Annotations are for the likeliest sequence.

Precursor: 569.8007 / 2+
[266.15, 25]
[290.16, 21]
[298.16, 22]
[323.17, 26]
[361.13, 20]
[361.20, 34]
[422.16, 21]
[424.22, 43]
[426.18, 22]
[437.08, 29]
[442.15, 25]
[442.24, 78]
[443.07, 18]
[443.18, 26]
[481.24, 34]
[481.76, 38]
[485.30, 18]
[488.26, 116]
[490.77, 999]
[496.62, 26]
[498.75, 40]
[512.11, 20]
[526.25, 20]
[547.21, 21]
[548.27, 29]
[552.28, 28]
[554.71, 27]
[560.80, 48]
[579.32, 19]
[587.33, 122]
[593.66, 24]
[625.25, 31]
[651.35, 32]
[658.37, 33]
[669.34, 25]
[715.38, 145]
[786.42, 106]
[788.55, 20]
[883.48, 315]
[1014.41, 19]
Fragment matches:
- 488.26: y6
- 587.33: y7 +V
- 658.37: y8 +A
- 715.38: y9 +G
- 786.42: y10 +A
- 883.48: y11 +P
- 442.24: y11++
- 490.77: y12++ +P
- 424.22: b5
- 481.24: b6 +G
- 552.28: b7 +A
- 651.35: b8 +V
- 560.80: prec-H2O++
- 266.15: int PPA
- 323.17: int GPPA
Putative IDs: {"TGPPAGAVGAAGGR": "99%"}
Error: -2.0 ppm
Bond coverage: 7 of 13
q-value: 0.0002
Observed mass: 1137.587 Da
Stretches of unproven order: T1-G2, G9-R14

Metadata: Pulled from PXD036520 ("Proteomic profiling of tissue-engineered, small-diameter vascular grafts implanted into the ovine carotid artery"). The sample originates from Ovis aries. Cleavage enzyme: trypsin. MS/MS acquired on timsTOF Pro.